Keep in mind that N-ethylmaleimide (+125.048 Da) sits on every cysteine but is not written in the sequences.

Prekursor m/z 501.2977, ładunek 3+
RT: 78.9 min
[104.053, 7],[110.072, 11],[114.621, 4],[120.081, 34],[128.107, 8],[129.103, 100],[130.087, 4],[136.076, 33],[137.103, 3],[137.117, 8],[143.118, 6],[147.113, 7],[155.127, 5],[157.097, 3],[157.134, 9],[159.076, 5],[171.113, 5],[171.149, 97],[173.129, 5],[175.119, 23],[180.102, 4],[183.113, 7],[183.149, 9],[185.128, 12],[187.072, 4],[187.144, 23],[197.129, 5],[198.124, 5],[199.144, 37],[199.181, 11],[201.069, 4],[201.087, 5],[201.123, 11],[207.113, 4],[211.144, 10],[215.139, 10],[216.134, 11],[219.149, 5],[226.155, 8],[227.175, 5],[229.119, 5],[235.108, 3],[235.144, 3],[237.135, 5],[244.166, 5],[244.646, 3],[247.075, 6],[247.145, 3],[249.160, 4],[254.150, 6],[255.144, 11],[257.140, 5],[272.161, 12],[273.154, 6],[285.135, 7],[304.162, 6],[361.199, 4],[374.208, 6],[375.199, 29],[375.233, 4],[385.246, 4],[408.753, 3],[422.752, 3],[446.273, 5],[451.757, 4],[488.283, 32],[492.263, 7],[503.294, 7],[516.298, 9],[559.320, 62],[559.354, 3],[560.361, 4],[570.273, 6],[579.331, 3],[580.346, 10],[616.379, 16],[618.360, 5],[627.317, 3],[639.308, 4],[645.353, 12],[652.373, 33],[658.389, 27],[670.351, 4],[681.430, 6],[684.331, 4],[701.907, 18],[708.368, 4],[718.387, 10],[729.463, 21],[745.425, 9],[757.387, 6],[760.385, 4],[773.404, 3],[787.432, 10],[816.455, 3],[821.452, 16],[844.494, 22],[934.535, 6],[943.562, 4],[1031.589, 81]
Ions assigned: 175.119 y1 +R | 304.162 y2 +Q[Deamidated] | 375.199 y3 +A | 488.283 y4 +L | 244.646 y4 2+ | 559.320 y5 +A | 658.389 y6 +V | 821.452 y7 +Y | 934.535 y8 +L | 1031.589 y9 +P | 516.298 y9 2+ | 580.346 y10 2+ +K | 652.373 y12 2+ +GS | 701.907 y13 2+ +V | 199.144 b2 +VV | 681.430 b7 | 844.494 b8 +Y | 422.752 b8 2+ | 943.562 b9 +V | 171.149 a2 | 129.103 internal VG-CO | 143.118 internal VA-CO | 157.097 internal VG | 157.134 internal AL-CO | 171.113 internal VA | 183.149 internal PL-CO | 185.128 internal AL | 198.124 internal SK-H2O | 201.087 internal AQ[Deamidated] | 211.144 internal PL | 216.134 internal SK | 226.155 internal KP | 255.144 internal GSK-H2O | 273.154 internal GSK | 374.208 internal PLY | 136.076 imm Y
Peptide call: VVGSKPLYVALAQ[Deamidated]R
Assignment confidence: 99%
Mods: deamidation on Q13 | Chemical formula: C69H116N18O19 | Mass error: +3.2 ppm | Protein match: Polyadenylate-binding protein (pAbp, P21187) | Taxon: Drosophila melanogaster | Observed mass: 1500.871 Da | Order not fixed by the main ion series: G3-S4

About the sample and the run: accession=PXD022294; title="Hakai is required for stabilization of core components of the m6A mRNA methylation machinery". The sample was obtained from Drosophila melanogaster. Experimental condition: strain: S2R+; material: cells; silac mix: Hakai knockdown (heavy) vs lacZ control knockdown (light), forward. The enzyme used for digestion was trypsin. Instrument used: Q Exactive Plus. Fragmentation used: HCD.